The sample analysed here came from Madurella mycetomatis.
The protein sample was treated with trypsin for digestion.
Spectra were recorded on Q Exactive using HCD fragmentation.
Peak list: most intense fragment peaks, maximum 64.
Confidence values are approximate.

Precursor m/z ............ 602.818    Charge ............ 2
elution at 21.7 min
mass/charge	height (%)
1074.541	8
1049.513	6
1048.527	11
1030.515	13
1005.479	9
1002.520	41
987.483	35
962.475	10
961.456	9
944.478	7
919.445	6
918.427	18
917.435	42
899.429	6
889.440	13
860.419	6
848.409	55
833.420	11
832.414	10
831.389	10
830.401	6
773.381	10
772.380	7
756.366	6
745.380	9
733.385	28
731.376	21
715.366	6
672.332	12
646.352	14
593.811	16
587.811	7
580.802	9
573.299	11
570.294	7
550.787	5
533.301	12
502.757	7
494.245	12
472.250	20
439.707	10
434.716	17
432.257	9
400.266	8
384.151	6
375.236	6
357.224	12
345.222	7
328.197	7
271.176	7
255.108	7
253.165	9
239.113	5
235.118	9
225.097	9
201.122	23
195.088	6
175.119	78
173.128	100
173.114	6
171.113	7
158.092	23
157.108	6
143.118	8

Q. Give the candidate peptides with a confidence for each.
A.
- SLRDEATSGLR [almost certain]

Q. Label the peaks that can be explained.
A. [(175.119, "y1"), (345.222, "y3"), (432.257, "y4"), (533.301, "y5"), (733.385, "y7"), (848.409, "y8"), (502.757, "y9++"), (201.122, "b2"), (357.224, "b3"), (472.250, "b4"), (672.332, "b6"), (773.381, "b7"), (860.419, "b8"), (917.435, "b9"), (1030.515, "b10"), (157.108, "y1-H2O"), (158.092, "y1-NH3"), (271.176, "y2-NH3"), (328.197, "y3-NH3"), (715.366, "y7-H2O"), (830.401, "y8-H2O"), (831.389, "y8-NH3"), (987.483, "y9-NH3"), (494.245, "y9-NH3++"), (550.787, "y10-NH3++"), (899.429, "b9-H2O"), (173.128, "a2"), (745.380, "a7"), (832.414, "a8"), (889.440, "a9"), (1002.520, "a10"), (593.811, "parent-H2O++"), (143.118, "internal-GL-CO"), (171.113, "internal-GL")]

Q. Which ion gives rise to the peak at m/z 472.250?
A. m/z 472.250, ion b4, the first 4 residues (SLRD), charge 1+.

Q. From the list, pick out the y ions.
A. y1, y3, y4, y5, y7, y8 and y9.